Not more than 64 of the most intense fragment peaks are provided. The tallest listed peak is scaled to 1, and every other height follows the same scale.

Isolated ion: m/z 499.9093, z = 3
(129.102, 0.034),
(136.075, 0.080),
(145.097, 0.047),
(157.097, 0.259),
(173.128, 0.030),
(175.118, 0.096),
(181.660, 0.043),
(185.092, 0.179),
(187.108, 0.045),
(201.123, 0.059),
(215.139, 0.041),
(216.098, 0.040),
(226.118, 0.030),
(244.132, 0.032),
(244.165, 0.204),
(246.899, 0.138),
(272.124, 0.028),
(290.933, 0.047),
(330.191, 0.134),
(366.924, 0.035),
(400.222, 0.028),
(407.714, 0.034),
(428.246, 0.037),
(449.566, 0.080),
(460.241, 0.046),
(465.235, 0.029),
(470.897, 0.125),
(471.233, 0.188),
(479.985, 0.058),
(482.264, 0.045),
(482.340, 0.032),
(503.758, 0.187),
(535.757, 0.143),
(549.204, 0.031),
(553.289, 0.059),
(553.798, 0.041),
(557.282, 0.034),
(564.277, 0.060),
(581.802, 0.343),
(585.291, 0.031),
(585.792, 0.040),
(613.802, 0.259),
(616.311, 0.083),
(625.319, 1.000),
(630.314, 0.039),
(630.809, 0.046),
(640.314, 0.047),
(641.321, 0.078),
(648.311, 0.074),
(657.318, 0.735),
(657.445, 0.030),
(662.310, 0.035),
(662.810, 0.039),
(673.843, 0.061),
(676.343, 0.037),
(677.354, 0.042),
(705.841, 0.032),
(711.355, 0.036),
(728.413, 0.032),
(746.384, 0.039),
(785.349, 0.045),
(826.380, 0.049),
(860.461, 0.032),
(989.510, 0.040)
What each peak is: 625.319: y11-CH4SO++, 657.318: y11++, 581.802: y10-CH4SO++, 613.802: y10++, 157.097: a2, 471.233: y12+++ iso1, 503.758: y8-CH4SO++, 185.092: b2, 535.757: y8++, 470.897: y12+++, 175.118: y1, 136.075: Imm-Y, 648.311: y11-H2O++, 673.843: y12-CH4SO++, 553.289: y9-CH4SO++, 585.792: y9++ iso1, 662.810: b12++ iso1, 662.310: b12++, 557.282: y4-NH3, 244.132: a3, 705.841: y12++, 585.291: y9++, 272.124: b3
Call: SPSGVSYVM[+15.9949]ENRR
Match probability: 0.99
Other contenders: none in contention
PTMs: oxidation on M9 | Theoretical neutral mass: 1496.7042 Da | Mass error: +1.3 ppm | Share of listed intensity explained: 66% | Organism: Mycobacterium tuberculosis | Residues whose order the peaks leave open: S6-R12

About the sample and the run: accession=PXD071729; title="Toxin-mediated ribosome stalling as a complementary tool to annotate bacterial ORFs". Species sampled: Mycobacterium tuberculosis H37Rv. Enzymatic digestion was performed using trypsin. The data come from Orbitrap Eclipse.